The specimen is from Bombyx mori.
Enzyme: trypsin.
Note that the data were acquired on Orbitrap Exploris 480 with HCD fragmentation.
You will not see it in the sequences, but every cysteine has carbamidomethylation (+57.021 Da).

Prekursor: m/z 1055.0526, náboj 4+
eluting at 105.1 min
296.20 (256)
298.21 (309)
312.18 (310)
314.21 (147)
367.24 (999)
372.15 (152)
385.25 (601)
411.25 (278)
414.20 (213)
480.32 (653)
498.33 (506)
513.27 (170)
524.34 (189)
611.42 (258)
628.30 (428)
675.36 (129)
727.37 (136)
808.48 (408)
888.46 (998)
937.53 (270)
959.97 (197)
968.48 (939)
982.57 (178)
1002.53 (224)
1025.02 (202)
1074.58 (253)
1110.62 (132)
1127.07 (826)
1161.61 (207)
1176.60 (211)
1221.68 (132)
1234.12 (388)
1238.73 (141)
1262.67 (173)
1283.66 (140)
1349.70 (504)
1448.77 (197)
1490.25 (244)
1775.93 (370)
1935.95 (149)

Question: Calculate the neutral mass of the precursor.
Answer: 4216.181 Da, i.e. (m/z − 1.00728) × 4.

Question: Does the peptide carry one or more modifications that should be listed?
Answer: No, nothing to report.

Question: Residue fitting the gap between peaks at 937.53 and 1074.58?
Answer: The difference is 137.05, which corresponds to histidine (H), residue mass 137.06.

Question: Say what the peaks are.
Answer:
312.18 y2+
411.25 y3+
524.34 y4+
808.48 y8+
937.53 y9+
1074.58 y10+
1262.67 y12+
1349.70 y13+
675.36 y13++
1448.77 y14+
1775.93 y17+
888.46 y17++
1935.95 y18+
968.48 y18++
1025.02 y19++
1127.07 y21++
1176.60 y22++
1234.12 y23++
1490.25 y28++
298.21 b3+
385.25 b4+
498.33 b5+
611.42 b6+
982.57 b9+
1110.62 b10+
1238.73 b11+
959.97 y18-NH3++
367.24 b4-H2O+
480.32 b5-H2O+
1221.68 b11-NH3+
296.20 internal-IIS-H2O
314.21 internal-IIS
372.15 internal-QNE
414.20 internal-PSTQ
513.27 internal-PSTQV
628.30 internal-PSTQVD

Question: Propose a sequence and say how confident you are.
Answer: AIISLLQNEQKPSTQVDVFGICPTEVSTSHEGGAVIVHR
Assignment confidence: 0.99

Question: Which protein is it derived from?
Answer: Apolipophorins (A0A8R2AHC4), residues 139 to 177 (not unique: other genes encoding it, 2).